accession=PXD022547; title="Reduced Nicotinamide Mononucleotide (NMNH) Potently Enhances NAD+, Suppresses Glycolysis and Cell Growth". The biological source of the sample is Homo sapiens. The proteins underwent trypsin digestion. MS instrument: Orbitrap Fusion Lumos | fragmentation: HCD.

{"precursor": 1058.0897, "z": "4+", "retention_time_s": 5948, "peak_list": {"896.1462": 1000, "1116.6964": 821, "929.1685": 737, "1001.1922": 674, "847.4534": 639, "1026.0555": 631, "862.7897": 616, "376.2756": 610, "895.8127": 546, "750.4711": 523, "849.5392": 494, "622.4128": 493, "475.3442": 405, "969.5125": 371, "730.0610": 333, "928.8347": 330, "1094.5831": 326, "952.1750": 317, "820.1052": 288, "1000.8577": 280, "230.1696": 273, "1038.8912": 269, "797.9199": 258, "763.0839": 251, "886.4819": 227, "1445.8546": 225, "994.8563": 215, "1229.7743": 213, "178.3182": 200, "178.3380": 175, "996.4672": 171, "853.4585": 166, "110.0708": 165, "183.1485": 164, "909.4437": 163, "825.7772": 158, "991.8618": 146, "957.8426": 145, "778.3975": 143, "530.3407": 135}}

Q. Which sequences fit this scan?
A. (tmt)-ANAEYMSPSGK(tmt)VPFIHVGNQVVSELGPIVQFVK(tmt)
Match confidence: almost certain

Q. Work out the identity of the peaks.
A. 376.2756: y1 +K(tmt), 475.3442: y2 +V, 622.4128: y3 +F, 750.4711: y4 +Q, 849.5392: y5 +V, 530.3407: y7^2+ +PI, 1116.6964: y8 +G, 1229.7743: y9 +L, 1445.8546: y11 +SE, 778.3975: b5, 996.4672: b7 +MS, 797.9199: b11^2+, 847.4534: b12^2+ +V, 969.5125: b14^2+ +PF, 1026.0555: b15^2+ +I, 1094.5831: b16^2+ +H, 730.0610: b16^3+, 763.0839: b17^3+ +V, 820.1052: b19^3+ +GN, 862.7897: b20^3+ +Q, 895.8127: b21^3+ +V, 928.8347: b22^3+ +V, 957.8426: b23^3+ +S, 1000.8577: b24^3+ +E, 110.0708: imm. H, 230.1696: whole tag, 896.1462: b21^3+ 13C, 929.1685: b22^3+ 13C, 1001.1922: b24^3+ 13C

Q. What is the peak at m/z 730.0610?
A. m/z 730.0610 corresponds to b16^3+, i.e. the first 16 residues (ANAEYMSPSGKVPFIH), charge 3+.

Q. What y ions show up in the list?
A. y1, y2, y3, y4, y5, y7, y8, y9 and y11.